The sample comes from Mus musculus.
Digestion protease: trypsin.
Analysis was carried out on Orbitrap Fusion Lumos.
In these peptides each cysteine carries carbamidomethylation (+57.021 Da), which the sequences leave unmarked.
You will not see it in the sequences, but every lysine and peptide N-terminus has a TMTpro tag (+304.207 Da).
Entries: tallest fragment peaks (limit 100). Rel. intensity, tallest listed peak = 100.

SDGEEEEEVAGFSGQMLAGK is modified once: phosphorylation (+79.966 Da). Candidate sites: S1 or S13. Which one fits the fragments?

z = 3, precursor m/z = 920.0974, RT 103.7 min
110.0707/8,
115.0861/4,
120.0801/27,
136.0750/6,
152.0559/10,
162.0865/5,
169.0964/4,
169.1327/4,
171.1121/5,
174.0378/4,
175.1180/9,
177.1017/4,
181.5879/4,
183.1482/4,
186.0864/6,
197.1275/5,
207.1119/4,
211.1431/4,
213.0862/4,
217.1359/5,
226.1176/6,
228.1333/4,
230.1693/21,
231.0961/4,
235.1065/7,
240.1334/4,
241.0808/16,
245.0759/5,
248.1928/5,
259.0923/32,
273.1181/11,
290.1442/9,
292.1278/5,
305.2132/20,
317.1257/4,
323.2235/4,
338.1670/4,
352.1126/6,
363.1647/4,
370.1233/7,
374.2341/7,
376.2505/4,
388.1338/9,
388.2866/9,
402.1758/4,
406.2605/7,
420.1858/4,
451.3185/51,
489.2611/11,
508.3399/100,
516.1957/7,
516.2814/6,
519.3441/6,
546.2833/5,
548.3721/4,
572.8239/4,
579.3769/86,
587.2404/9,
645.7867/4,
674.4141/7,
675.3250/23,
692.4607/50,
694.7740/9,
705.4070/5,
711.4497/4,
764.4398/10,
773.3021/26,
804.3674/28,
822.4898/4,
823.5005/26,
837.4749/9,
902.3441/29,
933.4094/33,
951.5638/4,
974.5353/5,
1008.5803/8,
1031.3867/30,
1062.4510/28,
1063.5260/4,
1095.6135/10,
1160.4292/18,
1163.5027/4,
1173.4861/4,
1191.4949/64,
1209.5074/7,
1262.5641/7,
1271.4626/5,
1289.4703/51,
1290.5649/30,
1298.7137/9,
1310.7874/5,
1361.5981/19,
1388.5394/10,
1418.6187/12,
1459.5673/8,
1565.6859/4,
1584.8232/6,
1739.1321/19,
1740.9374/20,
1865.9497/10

For b5 at 902.3441, b6 at 1031.3867 and b8 at 1289.4703, S1 gives a match and placement on S13 gives none. The modification is placed on S1, which gives S[Phospho]DGEEEEEVAGFSGQMLAGK.

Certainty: 0.99
What each peak is: 120.0801 is F immonium, 171.1121 is int. VA, 186.0864 is int. GQ, 207.1119 is int. FS-28, 228.1333 is int. VAG, 231.0961 is int. EE-28, 235.1065 is int. FS, 241.0808 is int. EE-18, 259.0923 is int. EE, 273.1181 is int. SGQ, 292.1278 is int. GFS, 305.2132 is intact tag, 317.1257 is int. GQM, 363.1647 is int. AGFS, 370.1233 is int. EEE-18, 388.1338 is int. EEE, 420.1858 is int. FSGQ, 451.3185 is y1, 489.2611 is b2-98, 508.3399 is y2, 546.2833 is b3-98, 579.3769 is y3, 587.2404 is b2, 675.3250 is b4-98, 692.4607 is y4, 773.3021 is b4, 804.3674 is b5-98, 823.5005 is y5, 902.3441 is b5, 933.4094 is b6-98, 951.5638 is y6, 1008.5803 is y7, 1031.3867 is b6, 1062.4510 is b7-98, 1095.6135 is y8, 1160.4292 is b7, 1191.4949 is b8-98, 1271.4626 is b8-18, 1289.4703 is b8, 1290.5649 is b9-98, 1361.5981 is b10-98, 1388.5394 is b9, 1418.6187 is b11-98, 1459.5673 is b10, 1565.6859 is b12-98